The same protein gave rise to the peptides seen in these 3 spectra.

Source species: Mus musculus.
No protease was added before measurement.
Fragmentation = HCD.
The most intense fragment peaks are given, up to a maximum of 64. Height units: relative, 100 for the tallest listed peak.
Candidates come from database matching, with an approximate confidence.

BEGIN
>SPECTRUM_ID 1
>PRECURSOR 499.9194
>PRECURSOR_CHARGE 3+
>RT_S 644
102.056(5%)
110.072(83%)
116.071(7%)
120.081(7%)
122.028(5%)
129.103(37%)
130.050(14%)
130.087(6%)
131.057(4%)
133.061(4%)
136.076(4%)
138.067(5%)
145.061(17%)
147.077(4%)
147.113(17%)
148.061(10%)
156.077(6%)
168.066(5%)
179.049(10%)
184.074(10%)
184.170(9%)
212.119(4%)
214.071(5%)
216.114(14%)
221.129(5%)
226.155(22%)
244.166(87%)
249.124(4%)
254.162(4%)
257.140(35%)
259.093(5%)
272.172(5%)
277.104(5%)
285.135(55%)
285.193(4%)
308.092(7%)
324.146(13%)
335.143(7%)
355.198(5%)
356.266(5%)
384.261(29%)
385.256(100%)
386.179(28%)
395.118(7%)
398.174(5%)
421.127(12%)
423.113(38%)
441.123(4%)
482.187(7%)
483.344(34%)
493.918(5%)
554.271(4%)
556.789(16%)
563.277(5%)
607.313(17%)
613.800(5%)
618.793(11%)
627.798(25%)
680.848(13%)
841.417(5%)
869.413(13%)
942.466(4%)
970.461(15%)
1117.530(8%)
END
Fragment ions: {"147.113": "y1 +K", "244.166": "y2 +P", "556.789": "y10^2+", "607.313": "y11^2+ +T", "680.848": "y12^2+ +F", "285.135": "b2 +HF", "386.179": "b3 +T", "563.277": "b10^2+", "627.798": "b11^2+ +E", "129.103": "y1-18", "130.087": "y1-17", "226.155": "y2-18", "355.198": "y3-18", "618.793": "b11-18^2+", "257.140": "a2", "493.918": "parent-18^3+", "221.129": "int. FT-28", "249.124": "int. FT", "102.056": "E immonium", "110.072": "H immonium", "120.081": "F immonium"}
Top candidate: HFTPNSRSPTEPK (very strong)

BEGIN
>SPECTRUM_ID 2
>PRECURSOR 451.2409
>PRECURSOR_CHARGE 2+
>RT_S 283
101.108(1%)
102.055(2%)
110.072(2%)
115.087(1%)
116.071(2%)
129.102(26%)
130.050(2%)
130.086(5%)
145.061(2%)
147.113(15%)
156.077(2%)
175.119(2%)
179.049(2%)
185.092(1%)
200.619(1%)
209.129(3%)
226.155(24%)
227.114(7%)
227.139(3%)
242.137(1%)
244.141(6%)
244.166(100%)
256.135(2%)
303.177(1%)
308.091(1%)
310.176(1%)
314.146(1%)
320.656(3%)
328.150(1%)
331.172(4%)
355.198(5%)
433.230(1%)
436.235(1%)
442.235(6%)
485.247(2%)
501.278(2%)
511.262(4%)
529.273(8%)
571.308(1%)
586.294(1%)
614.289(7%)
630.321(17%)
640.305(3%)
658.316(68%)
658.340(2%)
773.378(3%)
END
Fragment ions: {"147.113": "y1 +K", "244.166": "y2 +P", "571.308": "y5 +PTE", "658.340": "y6 +S", "244.141": "b2 +SR", "331.172": "b3 +S", "529.273": "b5 +PT", "658.316": "b6 +E", "129.102": "y1-18", "130.086": "y1-17", "226.155": "y2-18", "227.139": "y2-17", "355.198": "y3-18", "227.114": "b2-17", "314.146": "b3-17", "511.262": "b5-18", "256.135": "b5-18^2+", "640.305": "b6-18", "320.656": "b6-18^2+", "303.177": "a3", "501.278": "a5", "630.321": "a6", "442.235": "parent-18^2+", "185.092": "int. SP", "328.150": "int. PTE", "101.108": "K immonium", "102.055": "E immonium"}
Top candidate: SRSPTEPK (very strong)

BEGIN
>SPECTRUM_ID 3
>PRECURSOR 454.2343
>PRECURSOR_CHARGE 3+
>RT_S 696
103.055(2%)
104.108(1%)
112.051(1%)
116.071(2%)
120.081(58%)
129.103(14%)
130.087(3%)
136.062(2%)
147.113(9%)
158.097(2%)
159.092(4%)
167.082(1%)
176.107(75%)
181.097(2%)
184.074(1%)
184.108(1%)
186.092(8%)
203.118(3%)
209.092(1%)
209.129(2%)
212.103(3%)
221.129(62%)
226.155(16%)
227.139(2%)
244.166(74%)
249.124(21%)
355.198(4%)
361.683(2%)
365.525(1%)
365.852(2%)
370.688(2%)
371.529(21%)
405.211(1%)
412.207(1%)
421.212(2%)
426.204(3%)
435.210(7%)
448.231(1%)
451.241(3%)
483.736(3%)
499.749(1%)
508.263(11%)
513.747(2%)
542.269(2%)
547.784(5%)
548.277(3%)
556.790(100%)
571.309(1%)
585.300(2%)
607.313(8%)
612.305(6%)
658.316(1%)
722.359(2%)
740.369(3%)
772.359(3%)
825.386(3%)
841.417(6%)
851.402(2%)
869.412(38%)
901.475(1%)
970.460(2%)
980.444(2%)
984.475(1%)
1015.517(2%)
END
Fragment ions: {"147.113": "y1 +K", "244.166": "y2 +P", "571.309": "y5 +PTE", "901.475": "y8 +SRS", "451.241": "y8^2+", "1015.517": "y9 +N", "508.263": "y9^2+", "556.790": "y10^2+ +P", "371.529": "y10^3+", "607.313": "y11^2+ +T", "405.211": "y11^3+", "249.124": "b2 +FT", "129.103": "y1-18", "130.087": "y1-17", "226.155": "y2-18", "227.139": "y2-17", "355.198": "y3-18", "499.749": "y9-17^2+", "547.784": "y10-18^2+", "548.277": "y10-17^2+", "221.129": "a2", "448.231": "parent-18^3+", "184.108": "int. PN-28", "212.103": "int. PN", "542.269": "int. PNSRS", "120.081": "F immonium"}
Top candidate: FTPNSRSPTEPK (very strong)

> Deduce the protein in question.
Homogentisate 1,2-dioxygenase (Hgd, O09173).

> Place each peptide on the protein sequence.
HFTPNSRSPTEPK (433-445), FTPNSRSPTEPK (434-445), SRSPTEPK (438-445).

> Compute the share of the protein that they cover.
Coverage = 13/445 residues = 3%.